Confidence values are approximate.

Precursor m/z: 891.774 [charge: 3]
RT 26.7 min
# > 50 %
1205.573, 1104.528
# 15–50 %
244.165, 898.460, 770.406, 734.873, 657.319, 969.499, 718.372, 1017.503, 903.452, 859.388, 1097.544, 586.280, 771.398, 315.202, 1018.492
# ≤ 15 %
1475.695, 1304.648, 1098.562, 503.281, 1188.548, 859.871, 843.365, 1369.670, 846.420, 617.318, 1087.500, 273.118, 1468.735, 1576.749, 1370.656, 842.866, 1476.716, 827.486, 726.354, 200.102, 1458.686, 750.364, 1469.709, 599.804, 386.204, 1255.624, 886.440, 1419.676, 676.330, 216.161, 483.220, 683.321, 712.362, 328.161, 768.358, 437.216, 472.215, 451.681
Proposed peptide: KEQEAALQAQTGNVTSNGQTNSTAPK [99%]
Mods: none
Elemental formula: C108H181N35O44
Bond coverage: 19 of 25
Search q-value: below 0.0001
From protein: Eukaryotic translation initiation factor 2A (A0A7M6UUZ8)
Location: 491-516
Organism: Nasonia vitripennis
Labelled peaks: internal QA at 200.102 | y2 at 244.165 | internal TGN at 273.118 | y3 at 315.202 | internal QAQ at 328.161 | b3 at 386.204 | y5 at 503.281 | b5 at 586.280 | b11²⁺ at 599.804 | y6 at 617.318 | b6 at 657.319 | b13-H2O²⁺ at 676.330 | y7 at 718.372 | b14-NH3²⁺ at 726.354 | b14²⁺ at 734.873 | b7 at 770.406 | b8 at 898.460 | y9 at 903.452 | b9 at 969.499 | y10 at 1017.503 | y11-NH3 at 1087.500 | y11 at 1104.528 | y12-NH3 at 1188.548 | y12 at 1205.573 | b12 at 1255.624 | y13 at 1304.648 | b13 at 1369.670 | y15-NH3 at 1458.686 | b14 at 1468.735 | y15 at 1475.695 | y16 at 1576.749

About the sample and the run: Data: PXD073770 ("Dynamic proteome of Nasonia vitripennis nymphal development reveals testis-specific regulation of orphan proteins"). Organism: Nasonia vitripennis. Proteins were cut into peptides with trypsin. Note that the instrument was Q Exactive HF.